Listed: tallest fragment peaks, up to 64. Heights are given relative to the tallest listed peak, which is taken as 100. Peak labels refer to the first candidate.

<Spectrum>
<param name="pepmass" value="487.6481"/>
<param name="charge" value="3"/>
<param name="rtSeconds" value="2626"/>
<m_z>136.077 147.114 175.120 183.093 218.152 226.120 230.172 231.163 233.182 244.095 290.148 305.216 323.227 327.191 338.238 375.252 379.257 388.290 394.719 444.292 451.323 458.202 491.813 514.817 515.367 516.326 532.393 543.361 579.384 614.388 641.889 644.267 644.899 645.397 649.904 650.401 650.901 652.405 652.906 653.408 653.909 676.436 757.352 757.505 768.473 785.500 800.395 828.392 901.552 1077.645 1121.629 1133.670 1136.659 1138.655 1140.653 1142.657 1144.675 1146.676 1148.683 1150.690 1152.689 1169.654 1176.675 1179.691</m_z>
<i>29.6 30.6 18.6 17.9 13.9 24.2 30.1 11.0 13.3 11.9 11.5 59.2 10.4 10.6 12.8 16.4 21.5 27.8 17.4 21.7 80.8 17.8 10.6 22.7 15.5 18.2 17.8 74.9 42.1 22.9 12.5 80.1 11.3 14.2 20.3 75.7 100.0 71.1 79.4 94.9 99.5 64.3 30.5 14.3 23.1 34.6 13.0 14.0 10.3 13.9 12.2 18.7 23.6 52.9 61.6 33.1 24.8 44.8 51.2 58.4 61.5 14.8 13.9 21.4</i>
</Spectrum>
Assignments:
451.32 y1
579.38 y2
676.44 y3
901.55 y5
231.16 b1^2
785.50 b4
543.36 b2-17
768.47 b4-17
532.39 a2
757.51 a4
305.22 tag ion
Call: [TMTpro]-RVPQPQK[TMTpro]
Estimated confidence: 0.99
Competing matches: none
Modified residues: a TMTpro tag on the N-terminus and a TMTpro tag on K7 | Chemical formula: C53[13C]14H115N15[15N]4O16 | Monoisotopic mass: 1459.9120 Da | Share of listed intensity explained: 21% | Cleavages seen: 5 of 6 | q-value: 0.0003 | Species: Mus musculus | Precursor neutral mass: 1459.922 Da | Stretches of unproven order: P3-Q4

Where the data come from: The sample material stems from Mus musculus. Proteins were cut into peptides with trypsin. Instrument and fragmentation method: Orbitrap Exploris 480, HCD.